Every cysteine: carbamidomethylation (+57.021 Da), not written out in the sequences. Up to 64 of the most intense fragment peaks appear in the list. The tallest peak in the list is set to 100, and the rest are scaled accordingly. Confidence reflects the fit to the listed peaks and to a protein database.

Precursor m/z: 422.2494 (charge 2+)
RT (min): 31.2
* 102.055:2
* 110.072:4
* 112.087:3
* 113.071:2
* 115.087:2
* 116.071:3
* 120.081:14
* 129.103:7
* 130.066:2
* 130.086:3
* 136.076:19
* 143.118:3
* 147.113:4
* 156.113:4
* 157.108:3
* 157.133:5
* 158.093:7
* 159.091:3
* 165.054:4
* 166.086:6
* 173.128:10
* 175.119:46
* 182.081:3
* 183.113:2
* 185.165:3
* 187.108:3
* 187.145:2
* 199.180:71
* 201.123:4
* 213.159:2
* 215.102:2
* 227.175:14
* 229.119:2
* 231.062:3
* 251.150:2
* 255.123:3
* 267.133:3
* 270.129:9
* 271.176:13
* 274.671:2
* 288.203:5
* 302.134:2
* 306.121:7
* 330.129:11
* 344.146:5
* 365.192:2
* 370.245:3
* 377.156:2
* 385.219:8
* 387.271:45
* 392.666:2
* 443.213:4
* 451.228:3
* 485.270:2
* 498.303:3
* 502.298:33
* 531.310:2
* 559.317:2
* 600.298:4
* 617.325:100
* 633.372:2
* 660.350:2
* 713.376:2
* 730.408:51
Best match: ILDDVLR (confident, 99%)
Modified residues: none
Chemical formula: C37H66N10O12
Calculated monoisotopic mass: 842.4862 Da
Precursor error: -2.3 ppm
Intensity explained: 73%
Backbone bonds with an ion: 6 of 6
Precursor neutral mass: 842.484 Da
Residues the ladder does not order: none
Assigned peaks: 175.12 y_1, 288.20 y_2, 387.27 y_3, 502.30 y_4, 617.33 y_5, 730.41 y_6, 227.18 b_2, 157.11 y_1-H2O, 158.09 y_1-NH3, 271.18 y_2-NH3, 370.25 y_3-NH3, 485.27 y_4-NH3, 600.30 y_5-NH3, 713.38 y_6-NH3, 199.18 a_2, 185.17 int(VL-CO), 187.11 int(DV-CO), 201.12 int(LD-CO), 213.16 int(VL), 215.10 int(DV), 229.12 int(LD), 231.06 int(DD), 330.13 int(DDV), 344.15 int(LDD), 443.21 int(LDDV), 112.09 R-NH3 immonium

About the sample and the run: Organism(s): Salmo salar. Experimental condition: material: blood serum. Digestion: trypsin. Fragmentation was carried out by HCD, with Q Exactive as the instrument.